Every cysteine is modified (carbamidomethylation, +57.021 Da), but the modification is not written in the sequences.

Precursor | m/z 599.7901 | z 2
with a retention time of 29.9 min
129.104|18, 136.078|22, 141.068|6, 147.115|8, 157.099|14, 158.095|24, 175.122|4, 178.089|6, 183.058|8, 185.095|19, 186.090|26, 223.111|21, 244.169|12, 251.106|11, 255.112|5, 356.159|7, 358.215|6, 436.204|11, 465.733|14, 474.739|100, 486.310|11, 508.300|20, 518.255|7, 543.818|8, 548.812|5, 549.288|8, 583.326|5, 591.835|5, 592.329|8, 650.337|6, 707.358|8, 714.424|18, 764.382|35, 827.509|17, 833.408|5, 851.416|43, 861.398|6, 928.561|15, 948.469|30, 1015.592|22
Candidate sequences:
#1 YSPSGGTITCR, probability 99%
Chemical formula: C49H79N15O18S | Error: +17.4 ppm | Backbone bonds with an ion: 9 of 10 | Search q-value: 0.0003 | Observed mass: 1197.566 Da | Stretches of unproven order: T9-C10
Explained peaks:
m/z 474.74: y9++
m/z 851.42: y8
m/z 764.38: y7
m/z 948.47: y9
m/z 158.10: y1-NH3
m/z 136.08: imm Y
m/z 223.11: a2
m/z 185.10: int SP
m/z 465.73: y9-H2O++
m/z 157.10: int SP-CO
m/z 251.11: b2
m/z 436.20: y3
m/z 549.29: y4
m/z 707.36: y6
m/z 518.26: y10++
m/z 650.34: y5
m/z 833.41: y8-H2O
m/z 175.12: y1

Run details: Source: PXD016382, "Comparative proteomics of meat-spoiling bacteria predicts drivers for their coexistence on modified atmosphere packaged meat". Conditions of this sample: material: bacterial cells; medium: meat simulation medium; time: exponential growth phase. Cleavage enzyme: trypsin. Instrument: Q Exactive HF-X, HCD.